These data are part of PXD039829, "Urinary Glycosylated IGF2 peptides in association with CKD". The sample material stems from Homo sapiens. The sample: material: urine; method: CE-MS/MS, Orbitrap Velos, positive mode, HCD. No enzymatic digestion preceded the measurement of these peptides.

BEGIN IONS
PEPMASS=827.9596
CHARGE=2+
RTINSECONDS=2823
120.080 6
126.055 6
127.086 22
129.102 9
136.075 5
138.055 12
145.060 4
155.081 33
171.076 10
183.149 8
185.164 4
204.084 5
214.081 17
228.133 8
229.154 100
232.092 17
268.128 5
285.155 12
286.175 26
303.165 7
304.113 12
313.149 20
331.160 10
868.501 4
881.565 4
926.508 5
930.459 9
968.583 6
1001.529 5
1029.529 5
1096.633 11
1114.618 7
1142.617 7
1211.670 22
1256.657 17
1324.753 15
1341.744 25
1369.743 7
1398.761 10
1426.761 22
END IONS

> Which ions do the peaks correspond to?
* 229.154 = y(2) +PI
* 286.175 = y(3) +G
* 968.583 = y(9)
* 1096.633 = y(10) +Q
* 1211.670 = y(11) +D
* 1324.753 = y(12) +I
* 145.060 = b(2) +SG
* 232.092 = b(3) +S
* 331.160 = b(4) +V
* 930.459 = b(9)
* 1029.529 = b(10) +V
* 1142.617 = b(11) +L
* 1256.657 = b(12) +N
* 1369.743 = b(13) +L
* 1426.761 = b(14) +G
* 214.081 = b(3)-H2O
* 313.149 = b(4)-H2O
* 303.165 = a(4)
* 1001.529 = a(10)
* 1114.618 = a(11)
* 1341.744 = a(13)
* 1398.761 = a(14)
* 127.086 = int. GP-CO
* 155.081 = int. GP
* 228.133 = int. LN
* 285.155 = int. NLG

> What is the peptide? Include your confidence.
SGSVIDQSRVLNLGPI
P(correct): 0.99

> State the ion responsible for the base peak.
The peak at m/z 229.154 is y(2): the last 2 residues (PI), charge 1+.